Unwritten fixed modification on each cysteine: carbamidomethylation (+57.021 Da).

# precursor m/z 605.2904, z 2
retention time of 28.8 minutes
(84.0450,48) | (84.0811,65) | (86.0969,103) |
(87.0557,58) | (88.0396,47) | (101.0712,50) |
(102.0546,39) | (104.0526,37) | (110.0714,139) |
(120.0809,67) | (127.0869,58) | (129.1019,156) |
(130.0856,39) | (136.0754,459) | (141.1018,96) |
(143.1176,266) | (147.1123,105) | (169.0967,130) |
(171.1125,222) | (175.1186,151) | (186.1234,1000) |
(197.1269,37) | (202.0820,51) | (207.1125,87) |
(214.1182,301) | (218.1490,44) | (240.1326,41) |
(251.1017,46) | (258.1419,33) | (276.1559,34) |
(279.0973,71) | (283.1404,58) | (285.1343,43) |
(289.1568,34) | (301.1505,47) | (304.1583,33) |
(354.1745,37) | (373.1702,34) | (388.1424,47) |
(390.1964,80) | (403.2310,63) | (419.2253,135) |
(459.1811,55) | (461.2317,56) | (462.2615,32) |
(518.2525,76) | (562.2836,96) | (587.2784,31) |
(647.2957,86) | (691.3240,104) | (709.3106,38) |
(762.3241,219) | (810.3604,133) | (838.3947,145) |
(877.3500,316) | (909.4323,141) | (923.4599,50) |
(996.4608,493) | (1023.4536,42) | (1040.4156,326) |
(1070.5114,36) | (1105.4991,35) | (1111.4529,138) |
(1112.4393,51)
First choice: NVSAFETANEK, probability 99%
Molecular formula: C51H80N14O20; Calculated monoisotopic mass: 1208.5673 Da; Mass error: -0.9 ppm; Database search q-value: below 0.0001
Fragment ions:
a2 186.1234
y9 996.4608
b2 214.1182
y1-H2O 129.1019
y7 838.3947
y8 909.4323
y1 147.1123
y6 691.3240
y5 562.2836
y3 390.1964
imm F 120.0809
imm K-NH3 84.0811
b3-H2O 283.1404
a1 87.0557
y4 461.2317
imm E-H2O 84.0450
b3 301.1505
imm E 102.0546
y1-NH3 130.0856
b4-H2O 354.1745
y3-NH3 373.1702
y2 276.1559
y2-H2O 258.1419
Likely co-fragmented peptide: VAYDDEDVER (2+, m/z 605.76): b2 171.1125, y1 175.1186, y2 304.1583, y3 403.2310, y4 518.2525, y5 647.2957, y6 762.3241, y7 877.3500, y8 1040.4156, y9 1111.4529

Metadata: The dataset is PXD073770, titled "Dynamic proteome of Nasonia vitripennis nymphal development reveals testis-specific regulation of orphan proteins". Sampled organism(s): Nasonia vitripennis. The digest was prepared with trypsin. Data acquired on Q Exactive HF.